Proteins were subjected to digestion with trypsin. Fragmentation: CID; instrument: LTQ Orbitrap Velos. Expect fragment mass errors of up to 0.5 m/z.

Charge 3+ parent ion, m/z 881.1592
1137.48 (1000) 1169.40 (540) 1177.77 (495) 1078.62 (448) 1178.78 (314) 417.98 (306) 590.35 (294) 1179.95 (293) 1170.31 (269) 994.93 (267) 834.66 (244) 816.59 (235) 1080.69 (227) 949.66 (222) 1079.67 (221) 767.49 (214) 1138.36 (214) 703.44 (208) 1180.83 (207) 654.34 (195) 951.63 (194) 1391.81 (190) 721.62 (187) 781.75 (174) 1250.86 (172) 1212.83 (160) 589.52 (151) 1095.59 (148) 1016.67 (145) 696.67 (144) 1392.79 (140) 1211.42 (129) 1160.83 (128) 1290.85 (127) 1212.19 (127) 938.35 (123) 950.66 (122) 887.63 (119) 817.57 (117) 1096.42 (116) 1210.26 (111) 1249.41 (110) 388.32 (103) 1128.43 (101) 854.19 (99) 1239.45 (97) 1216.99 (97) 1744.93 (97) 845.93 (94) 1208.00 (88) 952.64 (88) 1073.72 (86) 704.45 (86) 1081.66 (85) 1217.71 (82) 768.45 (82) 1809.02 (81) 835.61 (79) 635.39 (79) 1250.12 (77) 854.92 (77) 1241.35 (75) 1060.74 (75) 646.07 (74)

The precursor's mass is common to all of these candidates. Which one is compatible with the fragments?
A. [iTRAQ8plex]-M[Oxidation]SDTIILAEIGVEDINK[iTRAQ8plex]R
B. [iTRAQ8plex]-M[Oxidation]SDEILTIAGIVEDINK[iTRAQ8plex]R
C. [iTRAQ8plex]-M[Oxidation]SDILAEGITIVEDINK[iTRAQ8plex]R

It's C: [iTRAQ8plex]-M[Oxidation]SDILAEGITIVEDINK[iTRAQ8plex]R. Match counts for b and y ions: 11 for A, 13 for B and 22 for C.

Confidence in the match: 0.99
Annotation: [(417.98, "y4++"), (589.52, "y2-H2O or y7++"), (646.07, "y8++"), (654.34, "b3"), (696.67, "y9++"), (703.44, "y3-H2O"), (704.45, "y3-H2O iso1"), (721.62, "y3"), (767.49, "b4"), (768.45, "b4 iso1"), (781.75, "y11++"), (816.59, "y4-H2O"), (817.57, "y4-H2O iso1"), (834.66, "y4"), (835.61, "y4 iso1"), (845.93, "y12++"), (938.35, "y14++"), (949.66, "y5"), (950.66, "y5 iso1"), (951.63, "b6"), (952.64, "b6 iso1"), (994.93, "y15++"), (1060.74, "y6-H2O"), (1078.62, "y6"), (1079.67, "y6 iso1"), (1080.69, "b7"), (1081.66, "b7 iso1"), (1095.59, "y17++"), (1137.48, "b8"), (1138.36, "b8 iso1"), (1160.83, "y7-NH3"), (1177.77, "y7"), (1178.78, "y7 iso1"), (1250.86, "b9"), (1290.85, "y8"), (1391.81, "y9"), (1392.79, "y9 iso1")]